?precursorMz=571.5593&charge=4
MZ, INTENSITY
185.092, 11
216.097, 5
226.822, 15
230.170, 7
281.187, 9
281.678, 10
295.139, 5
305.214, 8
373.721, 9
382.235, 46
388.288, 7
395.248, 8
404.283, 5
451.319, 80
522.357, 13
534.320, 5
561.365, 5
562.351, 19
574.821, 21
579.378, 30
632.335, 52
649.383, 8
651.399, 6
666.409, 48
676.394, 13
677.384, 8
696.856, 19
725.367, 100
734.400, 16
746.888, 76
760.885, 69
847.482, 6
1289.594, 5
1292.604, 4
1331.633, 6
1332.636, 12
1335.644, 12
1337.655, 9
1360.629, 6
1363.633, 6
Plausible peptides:
#1 (+304.21)-GTAVRPFDDEGAPSQK(+304.21) | confident, 99%
Molecular formula: C87[13C]14H161N23[15N]4O32; Theoretical neutral mass: 2282.2152 Da; Mass error: -3.1 ppm; Explained intensity: 69%; Cleavages seen: 10 of 15; Protein's organism: Bdellovibrio bacteriovorus
Ion assignments:
- 725.367: b11²⁺
- 451.319: y1
- 760.885: b12²⁺
- 632.335: b9²⁺
- 666.409: y3
- 382.235: y4²⁺
- 579.378: y2
- 574.821: b8²⁺
- 696.856: b10²⁺
- 562.351: y2-NH3
- 185.092: internal PS
- 281.678: y2-NH3²⁺
- 373.721: y4-NH3²⁺
- 649.383: y3-NH3
- 305.214: cleaved tag
- 395.248: b5²⁺
- 534.320: b3
- 216.097: internal SQ
- 561.365: y2-H2O

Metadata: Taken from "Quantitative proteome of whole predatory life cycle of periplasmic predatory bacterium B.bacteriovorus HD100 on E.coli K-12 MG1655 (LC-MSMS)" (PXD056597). Taxon: Bdellovibrio bacteriovorus HD100. Sample conditions: strain: HD100 and K-12 MG1655; material: cell pellet; genotype: wild type; medium: Ca/HEPES buffer. The digestion used trypsin. MS instrument: Orbitrap Fusion Lumos.